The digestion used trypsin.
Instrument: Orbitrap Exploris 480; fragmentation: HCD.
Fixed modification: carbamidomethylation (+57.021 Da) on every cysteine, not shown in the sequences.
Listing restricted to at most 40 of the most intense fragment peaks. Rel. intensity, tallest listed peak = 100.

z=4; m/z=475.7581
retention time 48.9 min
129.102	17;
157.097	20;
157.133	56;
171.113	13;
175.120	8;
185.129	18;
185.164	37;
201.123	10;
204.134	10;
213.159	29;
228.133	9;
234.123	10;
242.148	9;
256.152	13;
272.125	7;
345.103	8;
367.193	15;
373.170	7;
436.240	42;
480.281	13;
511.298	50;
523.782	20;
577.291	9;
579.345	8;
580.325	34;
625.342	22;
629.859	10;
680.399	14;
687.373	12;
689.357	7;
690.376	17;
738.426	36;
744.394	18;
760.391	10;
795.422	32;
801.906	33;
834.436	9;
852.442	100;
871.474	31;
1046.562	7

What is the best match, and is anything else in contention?
AIIDNDVLGTKAEQEKR
Estimated confidence: firm, 99%

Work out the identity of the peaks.
ion	m/z
a2+	157.133
y1+	175.120
b2+	185.129
internal-DND	345.103
y7-NH3++	436.240
y9++	523.782
y10++	580.325
y11++	629.859
y12++	687.373
y5+	689.357
y13++	744.394
y6+	760.391
y14++	801.906
y9+	1046.562
Probably co-isolated: VGDTVLYGK, 2+, precursor 476.26. Ions: b2+ 157.097, y2+ 204.134, b3+ 272.125, b4+ 373.170, y4+ 480.281, y6+ 680.399, y7+ 795.422, y8+ 852.442